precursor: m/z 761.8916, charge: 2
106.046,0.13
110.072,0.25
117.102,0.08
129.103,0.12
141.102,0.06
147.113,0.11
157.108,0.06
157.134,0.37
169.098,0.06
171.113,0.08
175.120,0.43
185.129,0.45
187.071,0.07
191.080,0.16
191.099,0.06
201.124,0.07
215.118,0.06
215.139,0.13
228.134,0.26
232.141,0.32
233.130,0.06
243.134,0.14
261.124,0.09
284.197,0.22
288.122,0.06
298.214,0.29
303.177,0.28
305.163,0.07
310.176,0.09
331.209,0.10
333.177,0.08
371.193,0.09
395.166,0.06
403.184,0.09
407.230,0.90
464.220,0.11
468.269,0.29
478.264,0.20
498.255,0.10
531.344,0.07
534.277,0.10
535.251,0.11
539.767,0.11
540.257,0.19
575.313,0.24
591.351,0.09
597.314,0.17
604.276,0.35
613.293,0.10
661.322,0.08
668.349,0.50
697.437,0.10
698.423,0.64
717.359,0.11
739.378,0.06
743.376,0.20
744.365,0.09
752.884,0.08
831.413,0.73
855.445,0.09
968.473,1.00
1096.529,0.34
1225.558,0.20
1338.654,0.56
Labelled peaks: 110.072: imm(H), 157.108: y1-H2O, 157.134: a2, 175.120: y1, 185.129: b2, 215.139: int(LE-CO), 232.141: y2, 243.134: int(LE), 298.214: b3, 331.209: y3, 371.193: int(LEQ), 395.166: int(EQH), 468.269: y4, 539.767: y9-H2O(2+), 540.257: y9-NH3(2+), 597.314: y5, 613.293: y10(2+), 661.322: y11-NH3(2+), 668.349: y6, 752.884: p-H2O(2+), 831.413: y7, 855.445: b7, 968.473: y8, 1096.529: y9, 1338.654: y11
Peptide call: AILEQHYAEHVGR
Reliability: confident
Alternative assignments: none
Elemental formula: C67H103N21O20; Precursor mass error: -0.1 ppm; Bond coverage: 11 of 12; Source protein: Nucleoside diphosphate kinase (ndkA, A0ABY3Z679); Organism: Streptomyces rimosus; Residues whose order the peaks leave open: A1-I2

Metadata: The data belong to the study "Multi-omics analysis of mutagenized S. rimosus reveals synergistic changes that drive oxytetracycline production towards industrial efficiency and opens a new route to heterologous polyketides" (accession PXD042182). Source species: Streptomyces rimosus subsp. rimosus. Sample details: material: cells. Protein digestion was performed with trypsin. For these measurements the instrument was Q Exactive HF. Peaks come from MaxQuant's processed lists, in which most multiply charged fragments are given as 1+.